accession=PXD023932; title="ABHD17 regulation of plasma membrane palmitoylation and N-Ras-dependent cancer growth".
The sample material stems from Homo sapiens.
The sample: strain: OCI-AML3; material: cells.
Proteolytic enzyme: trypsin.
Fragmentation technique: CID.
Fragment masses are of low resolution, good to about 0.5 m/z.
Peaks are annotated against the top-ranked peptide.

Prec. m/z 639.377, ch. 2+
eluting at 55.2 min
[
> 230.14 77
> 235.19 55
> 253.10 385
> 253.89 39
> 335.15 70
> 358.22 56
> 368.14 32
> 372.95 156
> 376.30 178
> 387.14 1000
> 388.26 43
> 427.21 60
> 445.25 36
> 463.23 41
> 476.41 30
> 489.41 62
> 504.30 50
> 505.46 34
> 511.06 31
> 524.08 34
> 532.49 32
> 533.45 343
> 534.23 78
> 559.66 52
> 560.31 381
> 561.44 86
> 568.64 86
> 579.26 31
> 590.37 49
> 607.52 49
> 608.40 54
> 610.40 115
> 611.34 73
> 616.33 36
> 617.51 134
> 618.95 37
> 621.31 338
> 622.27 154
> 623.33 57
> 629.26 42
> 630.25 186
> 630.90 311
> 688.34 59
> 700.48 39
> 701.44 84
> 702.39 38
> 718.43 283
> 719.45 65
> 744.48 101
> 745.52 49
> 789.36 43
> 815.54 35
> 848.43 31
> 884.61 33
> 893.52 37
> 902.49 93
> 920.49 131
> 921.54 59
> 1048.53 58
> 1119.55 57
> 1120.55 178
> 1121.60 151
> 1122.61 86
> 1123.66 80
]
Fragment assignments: 376.30: y1 | 489.41: y2 | 590.37: y3 | 718.43: y4 | 920.49: y6 | 358.22: b1 | 445.25: b2 | 560.31: b3 | 688.34: b4 | 789.36: b5 | 902.49: b6 | 700.48: y4-H2O | 701.44: y4-NH3 | 815.54: y5-H2O | 427.21: b2-H2O | 630.25: precursor-H2O^2 | 561.44: b3 M+1 | 702.39: y4-NH3 M+1 | 719.45: y4 M+1 | 921.54: y6 M+1
Top candidate: [+229.1629]-QSDQTIK[+229.1629]
Est. probability: 0.99
Alternatives: none found
Modifications: a TMT 6/10/11-plex tag on the N-terminus and a TMT 6/10/11-plex tag on K7 | Molecular formula: C49[13C]8H98N12[15N]2O18 | Monoisotopic mass: 1276.7393 Da | Explained intensity: 29% | Bond coverage: 6 of 6 | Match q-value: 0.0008 | From protein: Rho GTPase-activating protein 45 (ARHGAP45, Q92619) | Species: Homo sapiens | Order not shown by the fragments: none